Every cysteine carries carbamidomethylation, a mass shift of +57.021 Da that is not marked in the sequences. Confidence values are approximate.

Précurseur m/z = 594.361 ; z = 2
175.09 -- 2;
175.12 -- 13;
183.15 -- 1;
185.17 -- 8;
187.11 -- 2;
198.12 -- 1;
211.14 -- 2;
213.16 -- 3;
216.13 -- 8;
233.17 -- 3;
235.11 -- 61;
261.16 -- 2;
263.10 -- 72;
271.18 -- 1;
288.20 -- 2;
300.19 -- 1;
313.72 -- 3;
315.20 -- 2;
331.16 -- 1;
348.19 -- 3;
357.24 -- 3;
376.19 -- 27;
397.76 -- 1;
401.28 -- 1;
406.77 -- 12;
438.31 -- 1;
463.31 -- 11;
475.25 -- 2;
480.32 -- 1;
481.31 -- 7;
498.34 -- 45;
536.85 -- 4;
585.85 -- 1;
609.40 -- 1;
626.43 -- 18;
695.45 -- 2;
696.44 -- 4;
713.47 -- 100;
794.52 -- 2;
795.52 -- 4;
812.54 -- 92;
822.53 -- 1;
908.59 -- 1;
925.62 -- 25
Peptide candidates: {"DFIVSKPILR": "99%"}
Chemical formula: C56H94N14O14 | Monoisotopic mass: 1186.7074 Da | Share of listed intensity explained: 98% | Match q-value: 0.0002 | Measured neutral mass: 1186.707 Da
Fragment matches: 713.47 -> y6, 812.54 -> y7, 263.10 -> b2, 235.11 -> a2, 498.34 -> y4, 376.19 -> b3, 925.62 -> y8, 626.43 -> y5, 175.12 -> y1, 406.77 -> y7++, 463.31 -> y8++, 185.17 -> int IV-CO, 216.13 -> int SK, 481.31 -> y4-NH3, 696.44 -> y6-NH3, 536.85 -> y9++, 357.24 -> y6++, 233.17 -> int FI-CO, 213.16 -> int IV, 313.72 -> y5++, 348.19 -> a3, 695.45 -> y6-H2O, 794.52 -> y7-H2O, 475.25 -> b4, 261.16 -> int FI, 211.14 -> int PI, 288.20 -> y2, 187.11 -> int VS, 271.18 -> y2-NH3, 397.76 -> y7-H2O++, 908.59 -> y8-NH3, 183.15 -> int PI-CO, 585.85 -> precursor-NH3++, 609.40 -> y5-NH3, 401.28 -> y3, 198.12 -> int SK-H2O, 300.19 -> int IVS

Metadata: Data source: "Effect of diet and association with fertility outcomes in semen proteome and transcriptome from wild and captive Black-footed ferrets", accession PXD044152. The sample was prepared from Mustela nigripes. Conditions of this sample: material: semen (pooled by diet group); method: C18 nanoLC 60 min, Orbitrap Exploris 480, data-dependent acquisition. The peptides come from proteins digested with trypsin.